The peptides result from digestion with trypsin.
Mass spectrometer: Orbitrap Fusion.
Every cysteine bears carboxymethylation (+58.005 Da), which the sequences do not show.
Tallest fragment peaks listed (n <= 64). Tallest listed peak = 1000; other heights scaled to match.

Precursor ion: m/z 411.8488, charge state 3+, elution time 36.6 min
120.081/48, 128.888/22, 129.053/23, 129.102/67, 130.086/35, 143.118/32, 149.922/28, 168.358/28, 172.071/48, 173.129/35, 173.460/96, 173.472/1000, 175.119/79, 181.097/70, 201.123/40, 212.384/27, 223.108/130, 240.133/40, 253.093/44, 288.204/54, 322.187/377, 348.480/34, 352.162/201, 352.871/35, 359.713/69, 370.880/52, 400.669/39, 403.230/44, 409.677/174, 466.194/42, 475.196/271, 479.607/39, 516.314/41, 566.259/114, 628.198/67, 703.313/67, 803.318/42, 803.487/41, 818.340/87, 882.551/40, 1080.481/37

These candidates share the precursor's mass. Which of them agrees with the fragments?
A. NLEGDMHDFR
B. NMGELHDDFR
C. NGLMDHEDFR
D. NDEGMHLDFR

Best fit: C
Matching the b and y ions to the spectrum gives 2 for A, 2 for B, 9 for C and 2 for D.

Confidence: almost certain
Assignments: 120.081 (F immonium); 172.071 (b2); 175.119 (y1); 253.093 (int. DH); 322.187 (y2); 352.162 (y5(2+)); 400.669 (y6-H2O(2+)); 409.677 (y6(2+)); 466.194 (y7-H2O(2+)); 475.196 (y7(2+)); 566.259 (y4); 703.313 (y5); 818.340 (y6)